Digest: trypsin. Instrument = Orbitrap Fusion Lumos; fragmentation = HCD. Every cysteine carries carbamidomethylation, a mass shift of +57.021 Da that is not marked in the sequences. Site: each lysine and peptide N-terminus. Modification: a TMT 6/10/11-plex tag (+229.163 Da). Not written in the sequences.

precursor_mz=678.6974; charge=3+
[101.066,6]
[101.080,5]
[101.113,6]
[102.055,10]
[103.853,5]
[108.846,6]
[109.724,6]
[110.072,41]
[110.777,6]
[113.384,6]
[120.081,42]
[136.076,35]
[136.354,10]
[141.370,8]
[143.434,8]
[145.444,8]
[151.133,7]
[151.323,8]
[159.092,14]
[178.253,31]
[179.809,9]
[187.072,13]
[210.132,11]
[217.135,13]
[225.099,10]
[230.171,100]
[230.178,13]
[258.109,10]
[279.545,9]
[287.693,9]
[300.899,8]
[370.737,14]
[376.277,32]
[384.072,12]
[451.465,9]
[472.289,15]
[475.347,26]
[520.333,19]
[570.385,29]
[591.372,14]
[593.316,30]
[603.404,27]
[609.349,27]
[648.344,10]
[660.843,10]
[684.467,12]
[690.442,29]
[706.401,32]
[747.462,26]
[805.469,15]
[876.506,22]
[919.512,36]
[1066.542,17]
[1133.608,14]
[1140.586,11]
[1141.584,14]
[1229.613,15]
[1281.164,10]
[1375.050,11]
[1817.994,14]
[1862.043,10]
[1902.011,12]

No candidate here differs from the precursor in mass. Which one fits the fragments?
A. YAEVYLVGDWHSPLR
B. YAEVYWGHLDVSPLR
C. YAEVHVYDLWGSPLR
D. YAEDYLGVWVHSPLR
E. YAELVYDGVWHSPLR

E

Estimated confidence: almost certain
Identified fragments: cleaved tag = 230.17; immonium H = 110.07; immonium Y = 136.08; b4+ = 706.40; b3+ = 593.32; y5+ = 609.35; y9+ = 1066.54; y4+ = 472.29; y10+ = 1229.61; b5+ = 805.47; immonium W = 159.09; b8+ isotope = 1141.58; b8+ = 1140.59; immonium E = 102.06